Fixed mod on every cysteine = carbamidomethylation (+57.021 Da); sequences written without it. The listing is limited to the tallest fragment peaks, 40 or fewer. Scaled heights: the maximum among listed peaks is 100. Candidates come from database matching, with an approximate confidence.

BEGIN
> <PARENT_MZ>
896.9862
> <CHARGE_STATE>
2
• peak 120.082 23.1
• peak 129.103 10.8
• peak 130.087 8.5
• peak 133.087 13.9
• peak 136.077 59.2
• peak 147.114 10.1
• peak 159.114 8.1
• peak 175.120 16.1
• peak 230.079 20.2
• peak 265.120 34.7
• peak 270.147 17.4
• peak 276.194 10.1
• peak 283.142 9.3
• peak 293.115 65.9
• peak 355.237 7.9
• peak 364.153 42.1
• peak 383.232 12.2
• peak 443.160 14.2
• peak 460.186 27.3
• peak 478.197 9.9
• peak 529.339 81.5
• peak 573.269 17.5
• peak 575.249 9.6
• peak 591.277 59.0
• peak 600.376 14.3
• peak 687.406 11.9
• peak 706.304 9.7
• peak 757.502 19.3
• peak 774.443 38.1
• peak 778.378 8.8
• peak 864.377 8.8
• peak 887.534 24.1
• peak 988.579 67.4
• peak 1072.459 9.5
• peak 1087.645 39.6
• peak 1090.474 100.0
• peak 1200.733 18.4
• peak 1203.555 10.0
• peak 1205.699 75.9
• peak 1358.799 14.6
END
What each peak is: 129.103 y1-H2O, 130.087 y1-NH3, 136.077 immonium Y, 147.114 y1, 265.120 a2, 270.147 internal APT, 293.115 b2, 364.153 b3, 383.232 internal PTAI, 529.339 y5, 575.249 b6-H2O, 600.376 y6, 687.406 y7, 774.443 y8, 887.534 y9, 988.579 y10, 1087.645 y11, 1200.733 y12, 1358.799 y14
What it could be:
1. YEAAGTLVTLSSAPTAIK | firm, 99%
Modifications: none; Molecular formula: C80H133N19O27; Calculated monoisotopic mass: 1791.9618 Da; Precursor mass error: -2.2 ppm; Share of listed intensity explained: 55%; Cleavages seen: 12 of 17

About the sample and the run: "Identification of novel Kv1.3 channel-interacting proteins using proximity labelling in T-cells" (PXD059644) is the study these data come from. The sample material stems from Homo sapiens. Sample conditions: strain: Jurkat clone E6-1; material: cells; medium: RPMI-1640 with 10% FBS. The digesting enzyme was trypsin. Measured on Q Exactive. Peaks come from MaxQuant's processed lists, in which most multiply charged fragments are given as 1+.